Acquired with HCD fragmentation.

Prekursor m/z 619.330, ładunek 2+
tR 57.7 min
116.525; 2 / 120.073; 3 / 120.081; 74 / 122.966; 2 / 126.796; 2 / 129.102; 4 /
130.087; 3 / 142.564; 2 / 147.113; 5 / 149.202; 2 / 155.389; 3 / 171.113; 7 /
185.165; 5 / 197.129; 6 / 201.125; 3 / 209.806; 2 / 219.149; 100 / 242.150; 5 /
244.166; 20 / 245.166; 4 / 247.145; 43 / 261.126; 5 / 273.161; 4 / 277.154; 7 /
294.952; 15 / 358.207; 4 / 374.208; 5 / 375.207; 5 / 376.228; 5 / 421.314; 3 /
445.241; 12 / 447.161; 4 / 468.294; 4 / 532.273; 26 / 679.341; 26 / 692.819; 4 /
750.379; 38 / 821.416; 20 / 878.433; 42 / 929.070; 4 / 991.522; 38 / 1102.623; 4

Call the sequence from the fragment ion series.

The precursor sits at m/z 619.330 with charge 2+, so the neutral mass is 1236.645 Da.

y series (read from the C-terminus; start 19.018, water plus a proton):
y1 147.113: +128.095 = K
y2 244.166: +97.053 = P
y3 358.207: +114.041 = N
y4 445.241: +87.034 = S
y5 532.273: +87.032 = S
y6 679.341: +147.068 = F
y7 750.379: +71.038 = A
y8 821.416: +71.037 = A
y9 878.433: +57.017 = G
y10 991.522: +113.089 = L/I
The gap from the last y ion to the whole peptide (MH+) is 246.13, which corresponds to a gap that may be F + V (this step gives no order)

Result: [246.13 Da]LGAAFSSNPK, incomplete where a mass is shown. L stands for leucine or isoleucine, which have the same mass.

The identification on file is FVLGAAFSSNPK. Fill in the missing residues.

FV accounts for the 246.13 gap (calc. 246.137).
Calculated mass 1236.650 Da; observed 1236.645 Da.

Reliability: 99%
Identified fragments: 120.081: F immonium, 129.102: y1-H2O+, 130.087: y1-NH3+, 147.113: y1+, 171.113: int(LG), 219.149: a2+, 242.150: int(LGA), 244.166: y2+, 247.145: b2+, 358.207: y3+, 445.241: y4+, 532.273: y5+, 679.341: y6+, 750.379: y7+, 821.416: y8+, 878.433: y9+, 991.522: y10+